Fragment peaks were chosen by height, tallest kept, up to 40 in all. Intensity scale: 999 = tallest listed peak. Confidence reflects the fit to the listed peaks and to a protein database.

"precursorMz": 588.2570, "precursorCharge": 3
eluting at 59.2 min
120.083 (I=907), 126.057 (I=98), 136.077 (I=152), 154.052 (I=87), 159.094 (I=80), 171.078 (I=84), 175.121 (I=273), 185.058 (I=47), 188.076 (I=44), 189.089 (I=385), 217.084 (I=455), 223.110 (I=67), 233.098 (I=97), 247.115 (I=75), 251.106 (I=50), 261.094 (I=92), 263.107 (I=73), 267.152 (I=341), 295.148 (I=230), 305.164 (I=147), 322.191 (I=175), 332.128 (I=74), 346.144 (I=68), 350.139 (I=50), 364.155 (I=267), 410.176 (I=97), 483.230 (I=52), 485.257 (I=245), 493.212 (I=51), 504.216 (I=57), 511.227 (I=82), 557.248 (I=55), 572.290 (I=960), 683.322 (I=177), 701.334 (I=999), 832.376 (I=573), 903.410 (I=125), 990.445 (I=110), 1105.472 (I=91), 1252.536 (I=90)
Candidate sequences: {"SEFFFDSAMESYFR": "99%"}
Precursor mass error: +8.3 ppm; Bond coverage: 12 of 13
Matched peaks:
m/z 120.08: imm. F
m/z 136.08: imm. Y
m/z 175.12: y1
m/z 189.09: a2
m/z 217.08: b2
m/z 223.11: internal-SY-CO
m/z 233.10: internal-ME-CO
m/z 251.11: internal-SY
m/z 261.09: internal-ME
m/z 263.11: internal-FD
m/z 267.15: internal-FF-CO
m/z 295.15: internal-FF
m/z 305.16: y2-NH3
m/z 322.19: y2
m/z 332.13: internal-FDS-H2O
m/z 346.14: b3-H2O
m/z 350.14: internal-FDS
m/z 364.16: b3
m/z 410.18: internal-FFD
m/z 483.23: a4
m/z 485.26: y3
m/z 493.21: b4-H2O
m/z 511.23: b4
m/z 557.25: internal-FFFD
m/z 572.29: y4
m/z 683.32: y5-H2O
m/z 701.33: y5
m/z 832.38: y6
m/z 903.41: y7
m/z 990.45: y8
m/z 1105.47: y9
m/z 1252.54: y10

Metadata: Source species: Homo sapiens. Frag. method: HCD.